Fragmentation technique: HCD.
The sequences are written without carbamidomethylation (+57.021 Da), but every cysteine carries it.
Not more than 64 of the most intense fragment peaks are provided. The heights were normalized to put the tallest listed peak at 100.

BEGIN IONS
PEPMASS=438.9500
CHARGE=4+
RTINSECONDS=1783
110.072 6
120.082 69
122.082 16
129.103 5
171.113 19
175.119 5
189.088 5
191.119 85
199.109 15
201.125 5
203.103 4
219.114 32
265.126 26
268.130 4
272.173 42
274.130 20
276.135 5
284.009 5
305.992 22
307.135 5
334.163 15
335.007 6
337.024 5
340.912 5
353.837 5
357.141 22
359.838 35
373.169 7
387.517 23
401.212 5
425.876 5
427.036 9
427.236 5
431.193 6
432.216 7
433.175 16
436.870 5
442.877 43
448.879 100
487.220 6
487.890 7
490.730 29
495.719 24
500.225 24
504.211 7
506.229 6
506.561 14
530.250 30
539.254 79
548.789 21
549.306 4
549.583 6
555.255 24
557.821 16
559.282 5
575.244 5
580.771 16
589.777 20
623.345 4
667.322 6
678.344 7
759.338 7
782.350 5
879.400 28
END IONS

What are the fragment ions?
| m/z | ion |
|---|---|
| 110.072 | immonium H |
| 120.082 | immonium F |
| 171.113 | internal PT-CO |
| 175.119 | y1 |
| 191.119 | a2 |
| 199.109 | internal PT |
| 219.114 | b2 |
| 272.173 | y2 |
| 276.135 | b3 |
| 334.163 | y5++ |
| 357.141 | internal GDSP |
| 359.838 | y9+++ |
| 401.212 | y3 |
| 425.876 | y11+++ |
| 431.193 | y7-H2O++ |
| 490.730 | y8++ |
| 539.254 | y9++ |
| 575.244 | b6 |
| 580.771 | y10-H2O++ |
| 589.777 | y10++ |
| 667.322 | y5 |
| 759.338 | y14-NH3++ |
| 782.350 | y6 |
| 879.400 | y7 |

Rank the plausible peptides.
AFGDSPTPTPDHEEPR (probable)

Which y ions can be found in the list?
y1, y2, y3, y5, y6, y7, y8, y9, y10 and y11.

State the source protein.
PILR alpha-associated neural protein (PIANP, Q8IYJ0), residues 241 to 256.

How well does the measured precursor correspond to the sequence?
Theoretical m/z 438.9510; mass error -2.4 ppm.

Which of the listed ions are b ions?
b2, b3 and b6.